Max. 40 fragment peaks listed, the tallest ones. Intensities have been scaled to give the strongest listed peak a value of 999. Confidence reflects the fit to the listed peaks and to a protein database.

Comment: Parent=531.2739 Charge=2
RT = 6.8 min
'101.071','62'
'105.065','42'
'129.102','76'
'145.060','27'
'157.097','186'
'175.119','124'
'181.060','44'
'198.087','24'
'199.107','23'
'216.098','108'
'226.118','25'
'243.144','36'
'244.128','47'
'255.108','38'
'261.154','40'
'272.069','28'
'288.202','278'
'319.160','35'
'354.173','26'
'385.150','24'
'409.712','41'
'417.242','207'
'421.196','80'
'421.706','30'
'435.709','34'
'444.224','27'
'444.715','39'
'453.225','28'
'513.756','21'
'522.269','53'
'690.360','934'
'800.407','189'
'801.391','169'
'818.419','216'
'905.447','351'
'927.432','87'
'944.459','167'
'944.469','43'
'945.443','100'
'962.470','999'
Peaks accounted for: 101.071 (imm. Q); 129.102 (a2); 145.060 (int. GS); 157.097 (b2); 175.119 (y1); 198.087 (int. SQ-H2O); 216.098 (int. SQ); 226.118 (b3-H2O); 244.128 (b3); 288.202 (y2); 354.173 (b4-H2O); 409.712 (y6^2); 417.242 (y3); 444.224 (y7-H2O^2); 444.715 (y7-NH3^2); 453.225 (y7^2); 522.269 (p-H2O^2); 690.360 (y5); 800.407 (y6-H2O); 801.391 (y6-NH3); 818.419 (y6); 905.447 (y7); 944.459 (y8-H2O); 945.443 (y8-NH3); 962.470 (y8)
ID: VGSQC[Carbamidomethyl]LELR
How sure: confident, 99%
Not ruled out: none found
Modifications: carbamidomethylation on C5
Monoisotopic mass: 1060.5335 Da
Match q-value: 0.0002
Neutral mass: 1060.533 Da

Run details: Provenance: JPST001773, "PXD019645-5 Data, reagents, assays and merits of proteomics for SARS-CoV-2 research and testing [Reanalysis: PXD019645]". The proteins underwent trypsin digestion. Which instrument? Orbitrap Fusion Lumos.